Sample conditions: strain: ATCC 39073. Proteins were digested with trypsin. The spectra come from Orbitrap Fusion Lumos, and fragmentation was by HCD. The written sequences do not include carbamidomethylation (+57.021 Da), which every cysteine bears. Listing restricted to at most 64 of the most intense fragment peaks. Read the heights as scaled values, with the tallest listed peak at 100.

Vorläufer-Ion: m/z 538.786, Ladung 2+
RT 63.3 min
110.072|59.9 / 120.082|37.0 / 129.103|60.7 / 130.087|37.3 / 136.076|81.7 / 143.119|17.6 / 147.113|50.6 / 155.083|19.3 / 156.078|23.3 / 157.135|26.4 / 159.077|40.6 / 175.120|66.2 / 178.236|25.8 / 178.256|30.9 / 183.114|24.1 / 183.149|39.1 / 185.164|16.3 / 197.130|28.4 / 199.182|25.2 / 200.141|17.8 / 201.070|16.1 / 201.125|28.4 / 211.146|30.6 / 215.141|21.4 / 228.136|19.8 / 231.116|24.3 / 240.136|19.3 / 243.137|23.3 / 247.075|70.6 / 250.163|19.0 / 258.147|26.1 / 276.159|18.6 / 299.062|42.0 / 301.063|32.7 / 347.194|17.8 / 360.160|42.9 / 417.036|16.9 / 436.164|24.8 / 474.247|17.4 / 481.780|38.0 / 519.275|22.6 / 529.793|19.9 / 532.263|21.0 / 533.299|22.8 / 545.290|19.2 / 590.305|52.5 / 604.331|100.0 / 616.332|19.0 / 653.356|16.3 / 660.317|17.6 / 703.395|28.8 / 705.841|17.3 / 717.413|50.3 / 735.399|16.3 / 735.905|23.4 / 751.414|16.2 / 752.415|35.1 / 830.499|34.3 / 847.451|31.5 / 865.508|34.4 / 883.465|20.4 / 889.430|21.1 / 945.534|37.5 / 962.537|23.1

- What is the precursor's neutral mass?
  1075.557 Da, obtained as 2 × (m/z − 1.00728).

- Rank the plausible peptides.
  - MDLIASVAEK, probability 0.99

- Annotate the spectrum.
  147.11 [y1 +K]; 276.16 [y2 +E]; 347.19 [y3 +A]; 533.30 [y5 +SV]; 604.33 [y6 +A]; 717.41 [y7 +I]; 830.50 [y8 +L]; 945.53 [y9 +D]; 247.08 [b2 +MD]; 360.16 [b3 +L]; 129.10 [y1-H2O]; 130.09 [y1-NH3]; 258.15 [y2-H2O]

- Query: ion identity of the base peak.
  m/z 604.331: y6, the last 6 residues (ASVAEK), charge 1+.

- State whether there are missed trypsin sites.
  Count: 0.

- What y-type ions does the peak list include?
  y1, y2, y3, y5, y6, y7, y8 and y9.